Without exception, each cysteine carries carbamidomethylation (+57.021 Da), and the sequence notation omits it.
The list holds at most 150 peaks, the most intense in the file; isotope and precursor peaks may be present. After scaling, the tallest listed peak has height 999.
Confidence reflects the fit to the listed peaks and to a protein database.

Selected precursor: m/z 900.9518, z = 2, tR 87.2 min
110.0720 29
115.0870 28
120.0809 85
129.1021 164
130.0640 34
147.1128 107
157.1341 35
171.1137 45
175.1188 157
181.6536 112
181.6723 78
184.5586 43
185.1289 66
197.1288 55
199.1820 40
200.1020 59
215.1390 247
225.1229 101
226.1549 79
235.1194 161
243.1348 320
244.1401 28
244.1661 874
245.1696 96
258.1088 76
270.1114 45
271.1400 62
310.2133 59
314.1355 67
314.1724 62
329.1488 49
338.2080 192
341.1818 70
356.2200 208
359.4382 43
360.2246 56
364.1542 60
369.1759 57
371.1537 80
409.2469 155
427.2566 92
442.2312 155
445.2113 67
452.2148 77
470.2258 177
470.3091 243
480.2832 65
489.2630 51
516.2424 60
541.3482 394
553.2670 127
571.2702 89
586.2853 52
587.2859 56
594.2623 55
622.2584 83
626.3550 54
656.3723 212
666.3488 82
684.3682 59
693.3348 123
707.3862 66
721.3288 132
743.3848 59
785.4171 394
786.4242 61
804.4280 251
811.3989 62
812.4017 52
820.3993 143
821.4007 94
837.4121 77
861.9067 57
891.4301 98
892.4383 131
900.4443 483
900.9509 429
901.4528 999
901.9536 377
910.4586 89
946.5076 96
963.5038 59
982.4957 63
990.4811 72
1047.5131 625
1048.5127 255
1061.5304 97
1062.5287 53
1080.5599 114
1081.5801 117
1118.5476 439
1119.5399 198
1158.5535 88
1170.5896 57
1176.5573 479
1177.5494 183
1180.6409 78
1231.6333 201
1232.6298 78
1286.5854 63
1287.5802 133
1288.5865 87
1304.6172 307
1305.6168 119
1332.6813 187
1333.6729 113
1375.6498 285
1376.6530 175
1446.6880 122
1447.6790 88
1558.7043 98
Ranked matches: {"ADNSPHVVAVGFTFDPK": "firm"}
PTMs: none; Formula: C82H121N21O25; Explained intensity: 29%; Bond coverage: 9 of 16; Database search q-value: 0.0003; From protein: F420H(2)-dependent biliverdin reductase (Rv2074, P9WLL7); Position in protein: 31-47; Species: Mycobacterium tuberculosis
Explained peaks:
  110.07 imm(H)
  120.08 imm(F)
  129.10 y(1)-H2O+
  147.11 y(1)+
  226.15 y(2)-H2O+
  244.17 y(2)+
  245.17 y(2)+ M+1
  341.18 y(3)-H2O+
  594.26 a(6)+
  622.26 b(6)+
  693.33 a(7)+
  707.39 y(13)++
  721.33 b(7)+
  811.40 y(7)+
  812.40 y(7)+ M+1
  820.40 b(8)+
  821.40 b(8)+ M+1
  891.43 b(9)+
  892.44 precursor-NH3++
  900.95 precursor++
  910.46 y(8)+
  963.50 y(9)-H2O+
  990.48 b(10)+
  1047.51 b(11)+
  1048.51 b(11)+ M+1
  1080.56 y(10)+
  1176.56 b(12)-H2O+
Likely also present: TPDGVTIGDAAPFAEAAAK, charge 2, m/z 901.45; its peaks: b(3)+ 314.14, y(4)+ 360.22, b(4)+ 371.15, b(5)+ 470.23, y(5)+ 489.26, b(6)+ 571.27, y(8)+ 804.43, y(11)+ 1061.53, y(12)+ 1118.55, y(13)+ 1231.63, y(14)+ 1332.68

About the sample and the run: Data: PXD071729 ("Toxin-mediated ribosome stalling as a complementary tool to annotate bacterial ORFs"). Taxonomy: Mycobacterium tuberculosis H37Rv. Proteolysis was carried out with trypsin. Data were collected on Orbitrap Eclipse.